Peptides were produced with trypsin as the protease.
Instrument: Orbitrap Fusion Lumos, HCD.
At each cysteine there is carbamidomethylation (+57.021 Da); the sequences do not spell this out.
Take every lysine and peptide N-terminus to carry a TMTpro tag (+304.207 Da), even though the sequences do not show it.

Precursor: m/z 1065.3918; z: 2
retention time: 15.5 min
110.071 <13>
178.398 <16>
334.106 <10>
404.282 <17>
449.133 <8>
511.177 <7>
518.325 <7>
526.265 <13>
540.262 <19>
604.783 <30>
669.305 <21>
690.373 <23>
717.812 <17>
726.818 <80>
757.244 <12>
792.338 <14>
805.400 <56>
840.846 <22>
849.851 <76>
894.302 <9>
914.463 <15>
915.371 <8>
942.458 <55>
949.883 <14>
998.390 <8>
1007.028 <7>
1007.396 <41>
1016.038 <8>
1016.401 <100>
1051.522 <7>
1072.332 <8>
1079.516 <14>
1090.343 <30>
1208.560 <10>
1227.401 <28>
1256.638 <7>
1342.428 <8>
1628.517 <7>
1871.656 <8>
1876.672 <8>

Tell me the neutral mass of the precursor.
The value is 2128.769 Da, the product of (m/z − 1.00728) and 2.

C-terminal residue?
Aspartate, written D.

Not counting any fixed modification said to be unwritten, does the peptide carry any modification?
Yes, the following: phosphorylation on S14.

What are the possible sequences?
VNGDDHHEEDMDMS[Phospho]D
Probability: 0.99
Alternative assignments: none

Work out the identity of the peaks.
110.07 = Imm-H; 334.11 = y3-H3PO4; 404.28 = b1; 449.13 = y4-H3PO4; 511.18 = internal HEED; 518.33 = b2; 540.26 = b7++; 604.78 = b8++; 669.31 = b9++; 690.37 = b4; 717.81 = b10-H2O++; 726.82 = b10++; 792.34 = b11++; 805.40 = b5; 840.85 = b12-H2O++; 849.85 = b12++; 914.46 = a6; 915.37 = b13++; 942.46 = b6; 949.88 = b14-H3PO4++; 1016.40 = p-H3PO4++; 1051.52 = a7; 1079.52 = b7; 1090.34 = y9-H3PO4; 1208.56 = b8; 1227.40 = y10-H3PO4; 1342.43 = y11-H3PO4; 1628.52 = y14-H3PO4

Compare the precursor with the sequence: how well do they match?
m/z calculated: 1065.3911. Resulting error: +0.7 ppm.

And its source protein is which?
Serine/arginine-rich splicing factor 11 (SRSF11, Q05519), residues 470 to 484.